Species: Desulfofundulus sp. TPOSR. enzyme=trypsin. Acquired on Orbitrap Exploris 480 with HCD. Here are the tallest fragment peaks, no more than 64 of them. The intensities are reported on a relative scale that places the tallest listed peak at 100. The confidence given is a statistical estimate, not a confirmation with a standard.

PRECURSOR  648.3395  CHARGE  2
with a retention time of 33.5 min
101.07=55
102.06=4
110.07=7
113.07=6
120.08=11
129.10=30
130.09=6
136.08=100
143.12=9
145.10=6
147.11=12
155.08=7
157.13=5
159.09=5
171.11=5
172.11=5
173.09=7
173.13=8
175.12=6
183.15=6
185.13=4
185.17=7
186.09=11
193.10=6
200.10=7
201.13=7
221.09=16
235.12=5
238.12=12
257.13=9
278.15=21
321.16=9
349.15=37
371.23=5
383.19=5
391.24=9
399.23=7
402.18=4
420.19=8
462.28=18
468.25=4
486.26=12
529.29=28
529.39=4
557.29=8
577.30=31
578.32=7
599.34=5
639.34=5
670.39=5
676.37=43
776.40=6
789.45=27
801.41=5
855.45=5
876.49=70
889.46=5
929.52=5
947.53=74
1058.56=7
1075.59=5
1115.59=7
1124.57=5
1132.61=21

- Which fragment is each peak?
  147.11 = y1; 278.15 = y2; 391.24 = y3; 462.28 = y4; 577.30 = y5; 676.37 = y6; 789.45 = y7; 876.49 = y8; 947.53 = y9; 1075.59 = y10; 1132.61 = y11; 221.09 = b2; 349.15 = b3; 420.19 = b4; 129.10 = y1-H2O; 130.09 = y1-NH3; 929.52 = y9-H2O; 1058.56 = y10-NH3; 529.29 = y10-H2O++; 1115.59 = y11-NH3; 402.18 = b4-H2O; 193.10 = a2; 321.16 = a3; 639.34 = precursor-H2O++; 157.13 = internal AI-CO; 172.11 = internal QA-CO; 173.13 = internal SL-CO; 185.13 = internal AI; 186.09 = internal GQ; 200.10 = internal QA; 201.13 = internal SL; 257.13 = internal GQA; 371.23 = internal ASLV; 399.23 = internal LVDA; 101.07 = immonium Q; 136.08 = immonium Y

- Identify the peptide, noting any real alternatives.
  YGQASLVDAIMK (very strong, 99%)

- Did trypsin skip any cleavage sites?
  No missed cleavages.

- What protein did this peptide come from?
  Amidophosphoribosyltransferase (purF, A0A1M6IVF5, Desulfofundulus thermosubterraneus), residues 153 to 164.

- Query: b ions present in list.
  b2, b3 and b4.

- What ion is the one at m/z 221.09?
  Ion: b2. m/z: 221.09. Corresponds to the first 2 residues (YG), charge 1+.